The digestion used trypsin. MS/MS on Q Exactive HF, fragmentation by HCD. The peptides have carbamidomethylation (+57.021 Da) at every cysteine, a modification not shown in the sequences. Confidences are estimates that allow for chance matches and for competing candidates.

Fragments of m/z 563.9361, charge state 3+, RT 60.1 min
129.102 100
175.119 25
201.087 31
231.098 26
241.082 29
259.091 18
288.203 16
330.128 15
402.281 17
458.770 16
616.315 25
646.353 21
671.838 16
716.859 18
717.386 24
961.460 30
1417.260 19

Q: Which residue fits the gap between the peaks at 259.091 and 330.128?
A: Spacing 71.037 -> alanine (A), residue mass 71.037.

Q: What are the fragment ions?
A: 175.119 [y(1) +R]; 402.281 [y(3) +VK]; 646.353 [y(5) +DE]; 717.386 [y(6) +A]; 961.460 [y(8) +DE]; 616.315 [y(11)++ +AAK]; 259.091 [b(2) +EE]; 330.128 [b(3) +A]; 671.838 [y(12)-H2O++]; 241.082 [b(2)-H2O]; 231.098 [a(2)]; 201.087 [int(EA)]

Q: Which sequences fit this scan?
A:
- EEAEAAKDEADEVKR [99%]

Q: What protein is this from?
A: Tropomyosin isoforms c/e (lev-11, Q27249), residues 27 to 41.